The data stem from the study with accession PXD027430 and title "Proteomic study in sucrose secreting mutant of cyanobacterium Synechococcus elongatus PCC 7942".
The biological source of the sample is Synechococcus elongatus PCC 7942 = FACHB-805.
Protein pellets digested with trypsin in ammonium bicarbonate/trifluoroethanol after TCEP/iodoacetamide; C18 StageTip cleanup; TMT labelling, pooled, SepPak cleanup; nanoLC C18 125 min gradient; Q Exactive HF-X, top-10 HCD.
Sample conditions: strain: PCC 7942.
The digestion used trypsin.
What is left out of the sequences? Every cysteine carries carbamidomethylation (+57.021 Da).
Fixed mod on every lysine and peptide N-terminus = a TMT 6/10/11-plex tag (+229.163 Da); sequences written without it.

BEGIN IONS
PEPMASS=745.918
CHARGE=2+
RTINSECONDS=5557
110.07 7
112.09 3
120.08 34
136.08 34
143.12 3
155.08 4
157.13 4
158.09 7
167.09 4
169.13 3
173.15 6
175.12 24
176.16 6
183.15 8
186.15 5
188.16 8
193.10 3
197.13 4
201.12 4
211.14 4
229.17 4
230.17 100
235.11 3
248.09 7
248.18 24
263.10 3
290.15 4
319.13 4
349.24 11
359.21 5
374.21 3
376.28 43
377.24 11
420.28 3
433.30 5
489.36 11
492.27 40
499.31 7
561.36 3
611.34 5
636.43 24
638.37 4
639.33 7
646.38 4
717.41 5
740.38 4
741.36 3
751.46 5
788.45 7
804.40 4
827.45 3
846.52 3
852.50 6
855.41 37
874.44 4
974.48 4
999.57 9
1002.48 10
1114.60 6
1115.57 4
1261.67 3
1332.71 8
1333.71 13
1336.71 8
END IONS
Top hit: FDFTDFLK (prob. 0.99)
Molecular formula: C67[13C]8H109N11[15N]2O18
Calculated mass: 1489.8223 Da
Backbone bonds with an ion: 7 of 7
Measured neutral mass: 1489.821 Da
Stretches of unproven order: none
Fragment ions: {"cleaved tag": 230.17, "y1+": 376.28, "b2+": 492.27, "b5+": 855.41, "imm F": 120.08, "y3+": 636.43, "b1+": 377.24, "y2+": 489.36, "a1+": 349.24, "b6+": 1002.48, "y6+": 999.57, "b3+": 639.33, "y5+": 852.50, "y7+": 1114.60, "y4+": 751.46, "a3+": 611.34, "b7+": 1115.57, "b4+": 740.38, "a6+": 974.48, "internal-DF": 263.10, "internal-DF-CO": 235.11}